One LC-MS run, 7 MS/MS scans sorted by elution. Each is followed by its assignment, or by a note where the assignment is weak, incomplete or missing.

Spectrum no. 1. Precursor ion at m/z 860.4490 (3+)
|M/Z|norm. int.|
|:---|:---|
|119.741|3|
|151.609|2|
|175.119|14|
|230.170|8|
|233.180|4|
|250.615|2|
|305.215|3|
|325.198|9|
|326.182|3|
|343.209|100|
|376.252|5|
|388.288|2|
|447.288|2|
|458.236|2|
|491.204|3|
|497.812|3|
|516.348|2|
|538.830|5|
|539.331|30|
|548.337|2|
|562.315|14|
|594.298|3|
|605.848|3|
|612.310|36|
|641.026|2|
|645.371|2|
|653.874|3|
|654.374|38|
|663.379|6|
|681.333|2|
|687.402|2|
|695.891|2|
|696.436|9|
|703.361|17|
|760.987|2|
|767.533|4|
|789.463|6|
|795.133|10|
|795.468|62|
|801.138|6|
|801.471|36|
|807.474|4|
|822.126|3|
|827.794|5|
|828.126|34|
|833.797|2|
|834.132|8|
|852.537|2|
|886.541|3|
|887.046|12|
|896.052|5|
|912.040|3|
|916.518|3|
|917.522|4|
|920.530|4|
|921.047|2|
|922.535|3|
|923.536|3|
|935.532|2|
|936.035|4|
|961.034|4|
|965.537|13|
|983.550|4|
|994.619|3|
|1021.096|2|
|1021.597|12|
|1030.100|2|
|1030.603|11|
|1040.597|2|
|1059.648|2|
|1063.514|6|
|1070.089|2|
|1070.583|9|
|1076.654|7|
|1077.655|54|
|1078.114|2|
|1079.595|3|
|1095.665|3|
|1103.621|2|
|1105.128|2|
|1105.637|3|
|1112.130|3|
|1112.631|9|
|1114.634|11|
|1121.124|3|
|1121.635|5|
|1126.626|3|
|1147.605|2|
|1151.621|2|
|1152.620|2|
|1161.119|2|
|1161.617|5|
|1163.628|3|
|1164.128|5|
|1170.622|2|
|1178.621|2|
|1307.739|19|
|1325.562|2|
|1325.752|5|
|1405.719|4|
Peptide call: [TMTpro]-AANK[TMTpro]T[Phospho]PPK[TMTpro]S[Phospho]PGDPAR (confidence 90%)
Modifications: a TMTpro tag on the N-terminus, a TMTpro tag on K4, phosphorylation on T5, a TMTpro tag on K8 and phosphorylation on S9
Bond coverage: 7 of 14
Protein: Tubulin polymerization-promoting protein (Tppp, Q7TQD2)
What each peak is: 175.119 is y1, 305.215 is whole tag, 325.198 is y3-H2O, 326.182 is y3-NH3, 343.209 is y3, 376.252 is b1, 447.288 is b2, 458.236 is y4, 594.298 is y6-H2O, 605.848 is y9-H3PO4^2, 612.310 is y6, 654.374 is y10-H3PO4^2, 681.333 is y7-H3PO4, 703.361 is y10^2, 827.794 is prec-H3PO4^3, 961.034 is y12-H3PO4^2, 1070.089 is b12-H3PO4^2, 1307.739 is y10-H3PO4, 1405.719 is y10

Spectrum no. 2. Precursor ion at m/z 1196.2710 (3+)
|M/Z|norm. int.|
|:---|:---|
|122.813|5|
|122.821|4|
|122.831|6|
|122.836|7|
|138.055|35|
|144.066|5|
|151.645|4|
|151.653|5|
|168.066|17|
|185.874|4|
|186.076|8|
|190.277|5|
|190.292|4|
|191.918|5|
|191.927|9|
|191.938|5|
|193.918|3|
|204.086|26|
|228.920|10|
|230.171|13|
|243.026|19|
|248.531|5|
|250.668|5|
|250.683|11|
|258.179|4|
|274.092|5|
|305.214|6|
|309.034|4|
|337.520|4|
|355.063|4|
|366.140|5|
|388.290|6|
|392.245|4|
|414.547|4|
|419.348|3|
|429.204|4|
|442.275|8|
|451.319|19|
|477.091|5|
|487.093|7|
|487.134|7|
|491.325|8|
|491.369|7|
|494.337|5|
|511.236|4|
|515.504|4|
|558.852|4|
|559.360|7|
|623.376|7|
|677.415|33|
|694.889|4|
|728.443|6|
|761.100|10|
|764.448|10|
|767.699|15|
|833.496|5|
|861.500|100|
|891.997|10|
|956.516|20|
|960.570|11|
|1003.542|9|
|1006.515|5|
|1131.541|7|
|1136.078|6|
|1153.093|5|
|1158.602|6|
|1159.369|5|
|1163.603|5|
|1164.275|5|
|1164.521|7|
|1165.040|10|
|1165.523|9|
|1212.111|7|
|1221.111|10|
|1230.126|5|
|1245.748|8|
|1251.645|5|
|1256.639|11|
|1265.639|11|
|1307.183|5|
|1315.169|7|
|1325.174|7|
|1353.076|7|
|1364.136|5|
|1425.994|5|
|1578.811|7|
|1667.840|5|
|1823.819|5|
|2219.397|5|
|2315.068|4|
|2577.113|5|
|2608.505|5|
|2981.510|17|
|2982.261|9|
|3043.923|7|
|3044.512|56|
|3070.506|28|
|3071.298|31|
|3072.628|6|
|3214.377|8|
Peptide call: [TMTpro]-HIK[TMTpro]EEPLS[Phospho]EEEPC[Carbamidomethyl]TSTAVPSPEK[TMTpro] (confidence 98%)
Modifications: a TMTpro tag on the N-terminus, a TMTpro tag on K3, phosphorylation on S8, carbamidomethylation on C13 and a TMTpro tag on K23
Bond coverage: 10 of 22
Protein: Nucleolar protein 58 (Nop58, Q6DFW4)
What each peak is: 305.214 is whole tag, 442.275 is b1, 451.319 is y1, 494.337 is b3^2, 558.852 is b4^2, 623.376 is b5^2, 677.415 is y3, 728.443 is b7^2, 764.448 is y4, 861.500 is y5, 891.997 is b10-H3PO4^2, 956.516 is b11-H3PO4^2, 960.570 is y6, 1245.748 is b5

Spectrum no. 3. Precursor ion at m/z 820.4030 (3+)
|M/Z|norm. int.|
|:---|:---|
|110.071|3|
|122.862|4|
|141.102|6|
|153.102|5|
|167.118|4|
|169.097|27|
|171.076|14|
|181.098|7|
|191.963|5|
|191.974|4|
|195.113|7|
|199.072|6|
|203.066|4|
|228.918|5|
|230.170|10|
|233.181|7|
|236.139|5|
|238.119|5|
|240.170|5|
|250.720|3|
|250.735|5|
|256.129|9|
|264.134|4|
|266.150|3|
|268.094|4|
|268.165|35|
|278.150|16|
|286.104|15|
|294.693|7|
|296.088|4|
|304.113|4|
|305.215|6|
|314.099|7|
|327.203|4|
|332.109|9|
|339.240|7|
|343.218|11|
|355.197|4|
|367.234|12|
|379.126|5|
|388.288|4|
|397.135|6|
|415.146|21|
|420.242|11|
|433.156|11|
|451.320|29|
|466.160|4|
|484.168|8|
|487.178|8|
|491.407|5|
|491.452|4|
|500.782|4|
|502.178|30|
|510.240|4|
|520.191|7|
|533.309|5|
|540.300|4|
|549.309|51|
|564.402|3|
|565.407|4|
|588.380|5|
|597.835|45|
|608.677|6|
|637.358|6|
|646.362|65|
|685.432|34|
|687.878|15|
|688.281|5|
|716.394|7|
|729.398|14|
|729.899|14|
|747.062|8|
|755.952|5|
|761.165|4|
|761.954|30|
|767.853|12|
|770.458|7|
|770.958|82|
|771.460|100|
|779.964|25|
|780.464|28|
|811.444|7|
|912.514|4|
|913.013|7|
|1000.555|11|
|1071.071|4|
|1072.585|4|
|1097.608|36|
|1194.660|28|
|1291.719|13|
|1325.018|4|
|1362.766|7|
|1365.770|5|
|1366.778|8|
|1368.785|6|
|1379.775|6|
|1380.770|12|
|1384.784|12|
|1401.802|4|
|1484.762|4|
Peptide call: [Acetyl]-SSDTSPAVVTT[Phospho]PPPPSMPHK[TMTpro] (confidence 95%)
Modifications: acetylation on the N-terminus, phosphorylation on T11 and a TMTpro tag on K20
Bond coverage: 11 of 19
Protein: Gamma-adducin (Add3, Q9QYB5)
What each peak is: 110.071 is immonium H, 199.072 is b2-H2O, 238.119 is SPA-H2O internal, 256.129 is SPA internal, 268.165 is PAV internal, 294.693 is y2^2, 304.113 is a3, 305.215 is whole tag, 314.099 is b3-H2O, 332.109 is b3, 343.218 is y3^2, 355.197 is SPAV internal, 367.234 is PAVV internal, 415.146 is b4-H2O, 433.156 is b4, 451.320 is y1, 500.782 is y6^2, 502.178 is b5-H2O, 510.240 is PPPSM internal, 520.191 is b5, 540.300 is y7-H2O^2, 549.309 is y7^2, 588.380 is y2, 597.835 is y8^2, 637.358 is y9-H2O^2, 646.362 is y9^2, 685.432 is y3, 687.878 is y10-H3PO4^2, 688.281 is b7, 1000.555 is y6, 1097.608 is y7, 1194.660 is y8, 1291.719 is y9

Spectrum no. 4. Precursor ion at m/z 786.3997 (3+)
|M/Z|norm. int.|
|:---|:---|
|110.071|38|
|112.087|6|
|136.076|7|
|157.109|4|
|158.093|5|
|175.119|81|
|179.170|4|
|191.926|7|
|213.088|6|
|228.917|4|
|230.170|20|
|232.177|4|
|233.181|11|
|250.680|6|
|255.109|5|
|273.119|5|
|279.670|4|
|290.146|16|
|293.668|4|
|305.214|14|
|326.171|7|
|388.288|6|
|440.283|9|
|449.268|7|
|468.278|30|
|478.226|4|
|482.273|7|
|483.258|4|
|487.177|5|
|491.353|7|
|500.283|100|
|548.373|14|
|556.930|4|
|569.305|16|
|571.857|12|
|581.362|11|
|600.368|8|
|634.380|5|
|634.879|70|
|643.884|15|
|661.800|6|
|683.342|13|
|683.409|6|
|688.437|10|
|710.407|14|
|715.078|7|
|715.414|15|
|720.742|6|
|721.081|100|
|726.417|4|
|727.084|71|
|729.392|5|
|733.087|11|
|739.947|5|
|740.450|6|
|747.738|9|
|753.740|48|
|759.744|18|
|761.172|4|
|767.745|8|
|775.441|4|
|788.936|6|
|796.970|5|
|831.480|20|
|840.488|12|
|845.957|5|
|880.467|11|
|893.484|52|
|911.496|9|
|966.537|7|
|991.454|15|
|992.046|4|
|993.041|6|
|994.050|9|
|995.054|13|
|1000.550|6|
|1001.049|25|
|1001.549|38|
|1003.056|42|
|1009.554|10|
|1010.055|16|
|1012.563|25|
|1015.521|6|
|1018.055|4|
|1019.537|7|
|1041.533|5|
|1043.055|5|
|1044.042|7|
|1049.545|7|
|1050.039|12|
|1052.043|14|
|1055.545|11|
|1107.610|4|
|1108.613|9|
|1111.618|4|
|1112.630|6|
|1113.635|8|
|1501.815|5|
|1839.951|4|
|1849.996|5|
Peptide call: [TMTpro]-YIEK[TMTpro]GS[Phospho]PLNS[Phospho]PLDR (confidence 99%)
Modifications: a TMTpro tag on the N-terminus, a TMTpro tag on K4, phosphorylation on S6 and phosphorylation on S10
Bond coverage: 11 of 13
Protein: Protein phosphatase 1 regulatory subunit 29 (Elfn2, Q68FM6)
What each peak is: 112.087 is immonium R-NH3, 136.076 is immonium Y, 157.109 is y1-H2O, 158.093 is y1-NH3, 175.119 is y1, 273.119 is y2-NH3, 290.146 is y2, 305.214 is whole tag, 326.171 is PLD internal, 440.283 is a1, 468.278 is b1, 482.273 is y4-H2O, 483.258 is y4-NH3, 500.283 is y4, 569.305 is y5-H3PO4, 571.857 is b4^2, 581.362 is b2, 600.368 is b5^2, 634.879 is b6-H3PO4^2, 683.342 is y6-H3PO4, 683.409 is b7-H3PO4^2, 710.407 is b3, 739.947 is b8-H3PO4^2, 740.450 is b8-H3PO4^2 isotope, 753.740 is prec-H3PO4^3, 788.936 is b8^2, 796.970 is b9-H3PO4^2, 845.957 is b9^2, 880.467 is b10-H3PO4^2, 893.484 is y8-H3PO4, 991.454 is y8, 1043.055 is b13-H3PO4^2

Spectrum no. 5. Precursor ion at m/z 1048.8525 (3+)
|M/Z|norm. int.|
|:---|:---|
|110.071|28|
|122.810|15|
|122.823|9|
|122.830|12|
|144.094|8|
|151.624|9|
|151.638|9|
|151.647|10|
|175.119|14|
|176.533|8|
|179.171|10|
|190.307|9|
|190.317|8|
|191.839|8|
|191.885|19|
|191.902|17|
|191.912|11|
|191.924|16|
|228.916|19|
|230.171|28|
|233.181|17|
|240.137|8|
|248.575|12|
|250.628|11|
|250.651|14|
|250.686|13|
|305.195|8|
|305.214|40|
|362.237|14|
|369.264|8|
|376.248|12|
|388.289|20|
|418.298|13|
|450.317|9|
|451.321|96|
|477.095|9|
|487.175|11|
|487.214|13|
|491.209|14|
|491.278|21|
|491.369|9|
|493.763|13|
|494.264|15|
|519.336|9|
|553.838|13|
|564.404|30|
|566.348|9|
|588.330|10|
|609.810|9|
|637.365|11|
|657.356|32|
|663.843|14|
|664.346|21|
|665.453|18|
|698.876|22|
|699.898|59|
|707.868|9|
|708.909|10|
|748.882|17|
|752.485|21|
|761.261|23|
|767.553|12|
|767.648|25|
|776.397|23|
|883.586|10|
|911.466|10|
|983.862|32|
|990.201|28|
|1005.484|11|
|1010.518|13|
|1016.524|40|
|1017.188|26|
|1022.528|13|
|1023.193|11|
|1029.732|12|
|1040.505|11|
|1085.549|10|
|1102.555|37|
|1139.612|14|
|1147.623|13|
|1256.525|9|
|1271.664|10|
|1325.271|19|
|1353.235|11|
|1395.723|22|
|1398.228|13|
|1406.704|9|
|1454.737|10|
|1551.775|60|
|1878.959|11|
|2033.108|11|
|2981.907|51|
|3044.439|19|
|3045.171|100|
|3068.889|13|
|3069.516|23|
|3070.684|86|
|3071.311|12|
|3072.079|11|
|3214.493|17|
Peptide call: [TMTpro]-GPES[Phospho]PQK[TMTpro]T[Phospho]PPSPAPPSFEEQLR (confidence 90%)
Modifications: a TMTpro tag on the N-terminus, phosphorylation on S4, a TMTpro tag on K7 and phosphorylation on T8
Bond coverage: 7 of 21
Protein: Ankyrin repeat domain-containing protein 13D (Ankrd13d, Q6PD24)
What each peak is: 175.119 is y1, 305.214 is whole tag, 362.237 is b1, 588.330 is b3, 657.356 is b4-H3PO4, 776.397 is y14^2, 1005.484 is y8, 1102.555 is y9, 1395.723 is b7-NH3, 1454.737 is y13, 1551.775 is y14

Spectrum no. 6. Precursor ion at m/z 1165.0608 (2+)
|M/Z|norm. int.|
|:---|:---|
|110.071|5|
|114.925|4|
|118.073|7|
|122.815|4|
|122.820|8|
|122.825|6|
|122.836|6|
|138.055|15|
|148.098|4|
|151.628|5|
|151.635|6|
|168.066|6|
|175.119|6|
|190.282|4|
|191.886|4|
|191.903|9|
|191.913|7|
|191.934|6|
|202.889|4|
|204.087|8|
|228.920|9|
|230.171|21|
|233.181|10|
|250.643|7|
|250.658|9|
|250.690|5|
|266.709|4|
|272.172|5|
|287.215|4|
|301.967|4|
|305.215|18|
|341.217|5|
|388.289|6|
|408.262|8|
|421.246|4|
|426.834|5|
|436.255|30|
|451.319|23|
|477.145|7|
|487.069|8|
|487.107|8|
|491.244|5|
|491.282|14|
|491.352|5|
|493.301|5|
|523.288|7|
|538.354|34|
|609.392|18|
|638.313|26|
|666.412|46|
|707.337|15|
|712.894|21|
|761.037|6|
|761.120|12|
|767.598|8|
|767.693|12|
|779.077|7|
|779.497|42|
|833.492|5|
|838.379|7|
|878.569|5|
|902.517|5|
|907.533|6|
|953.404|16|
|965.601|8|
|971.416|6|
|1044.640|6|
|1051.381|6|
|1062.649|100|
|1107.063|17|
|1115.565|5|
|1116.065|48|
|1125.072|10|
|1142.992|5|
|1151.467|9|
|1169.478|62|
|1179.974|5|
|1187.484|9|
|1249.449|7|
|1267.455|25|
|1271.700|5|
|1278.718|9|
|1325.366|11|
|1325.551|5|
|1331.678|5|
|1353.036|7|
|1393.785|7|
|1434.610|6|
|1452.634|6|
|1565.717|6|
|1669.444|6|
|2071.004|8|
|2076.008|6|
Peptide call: [TMTpro]-MSDS[Phospho]MDTDPSVLGASK[TMTpro] (confidence 99%)
Modifications: a TMTpro tag on the N-terminus, phosphorylation on S4 and a TMTpro tag on K16
Bond coverage: 12 of 15
Protein: Ras-related protein Rab-3B (Rab3b, Q9CZT8)
What each peak is: 305.215 is whole tag, 341.217 is VLGA internal, 408.262 is a1, 436.255 is b1, 451.319 is y1, 523.288 is b2, 538.354 is y2, 609.392 is y3, 638.313 is b3, 666.412 is y4, 707.337 is b4-H3PO4, 779.497 is y5, 838.379 is b5-H3PO4, 878.569 is y6, 953.404 is b6-H3PO4, 965.601 is y7, 1044.640 is y8-H2O, 1051.381 is b6, 1062.649 is y8, 1116.065 is prec-H3PO4^2, 1169.478 is b8-H3PO4, 1249.449 is b8-H2O, 1267.455 is b8, 1278.718 is y10, 1452.634 is b11-H3PO4, 1565.717 is b12-H3PO4

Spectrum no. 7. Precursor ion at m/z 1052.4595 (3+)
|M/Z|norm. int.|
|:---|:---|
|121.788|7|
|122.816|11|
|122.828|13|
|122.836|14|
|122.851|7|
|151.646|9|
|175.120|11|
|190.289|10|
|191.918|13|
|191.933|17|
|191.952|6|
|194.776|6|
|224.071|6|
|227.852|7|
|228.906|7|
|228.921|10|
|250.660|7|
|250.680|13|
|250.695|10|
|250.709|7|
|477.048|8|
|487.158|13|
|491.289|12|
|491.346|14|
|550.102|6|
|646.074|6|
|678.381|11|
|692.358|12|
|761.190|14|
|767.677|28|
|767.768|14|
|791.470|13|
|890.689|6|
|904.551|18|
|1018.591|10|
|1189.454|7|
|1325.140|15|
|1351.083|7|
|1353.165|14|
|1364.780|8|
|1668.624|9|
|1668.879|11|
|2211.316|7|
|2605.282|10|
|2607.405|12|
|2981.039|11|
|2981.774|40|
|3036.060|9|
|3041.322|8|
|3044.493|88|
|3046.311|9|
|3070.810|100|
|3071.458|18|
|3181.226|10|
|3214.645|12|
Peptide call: [TMTpro]-LMELLNETS[Phospho]PSSQETHDS[Phospho]PFC[Carbamidomethyl]LR (confidence 25%); else [TMTpro]-LMELLNETSPSSQET[Phospho]HDS[Phospho]PFC[Carbamidomethyl]LR (confidence 15%); else [TMTpro]-LMELLNETSPSS[Phospho]QETHDS[Phospho]PFC[Carbamidomethyl]LR (confidence 10%); else [TMTpro]-LMELLNETSPS[Phospho]SQETHDS[Phospho]PFC[Carbamidomethyl]LR (confidence 10%)
What each peak is (best match): 175.120 is y1, 678.381 is b3, 692.358 is y5, 791.470 is b4, 904.551 is b5, 1018.591 is b6

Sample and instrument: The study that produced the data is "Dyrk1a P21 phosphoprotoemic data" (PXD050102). The material is from Mus musculus. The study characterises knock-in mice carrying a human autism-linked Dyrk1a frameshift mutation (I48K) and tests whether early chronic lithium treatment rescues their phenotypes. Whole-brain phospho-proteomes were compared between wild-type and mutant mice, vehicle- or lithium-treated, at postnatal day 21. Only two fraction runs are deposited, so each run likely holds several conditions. Sample details: material: whole brain; time: postnatal day 21; extract: phosphopeptide immunoaffinity enrichment. Protease for the digest: trypsin. Acquisition details: instrument Orbitrap Fusion, fragmentation HCD.